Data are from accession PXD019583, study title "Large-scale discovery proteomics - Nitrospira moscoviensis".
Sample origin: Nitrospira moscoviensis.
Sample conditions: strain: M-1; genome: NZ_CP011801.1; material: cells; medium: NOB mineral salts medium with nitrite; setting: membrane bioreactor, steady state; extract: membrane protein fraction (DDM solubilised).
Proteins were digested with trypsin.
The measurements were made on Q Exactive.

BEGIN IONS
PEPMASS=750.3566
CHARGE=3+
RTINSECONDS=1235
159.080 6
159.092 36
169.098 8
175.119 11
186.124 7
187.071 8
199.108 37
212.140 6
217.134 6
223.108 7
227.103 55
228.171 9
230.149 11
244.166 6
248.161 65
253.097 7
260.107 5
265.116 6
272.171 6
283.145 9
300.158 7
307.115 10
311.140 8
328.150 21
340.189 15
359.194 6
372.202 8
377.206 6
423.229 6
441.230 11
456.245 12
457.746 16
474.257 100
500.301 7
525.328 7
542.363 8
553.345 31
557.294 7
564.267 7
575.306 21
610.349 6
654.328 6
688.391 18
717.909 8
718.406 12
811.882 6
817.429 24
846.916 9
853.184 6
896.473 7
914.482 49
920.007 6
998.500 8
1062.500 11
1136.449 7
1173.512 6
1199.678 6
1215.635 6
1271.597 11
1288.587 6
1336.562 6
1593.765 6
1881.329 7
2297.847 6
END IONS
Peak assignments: y2 (248.16); y3 (377.21); y4 (474.26); y5 (575.31); y6 (688.39); y7 (817.43); y8 (914.48); y8²⁺ (457.75); y12 (1288.59); b2 (186.12); b3 (372.20); b4 (500.30); y2-H2O (230.15); y3-H2O (359.19); y4-H2O (456.25); y5-H2O (557.29); y8-H2O (896.47); b2-NH3 (169.10); b5-H2O (610.35); b9-H2O (1173.51); int TP (199.11); int PE (227.10); int TPE (328.15); int PEL (340.19); immonium W (159.09)
Putative IDs: {"KGWKQWM(+15.99)DDGSPELTPETK": "very strong"}
Elemental formula: C99H149N25O33S; Mass error: +0.4 ppm; Backbone bonds with an ion: 11 of 18; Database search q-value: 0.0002; Observed mass: 2248.048 Da; Residues whose order the peaks leave open: K1-G2, Q5-M7, D8-S11, T18-K19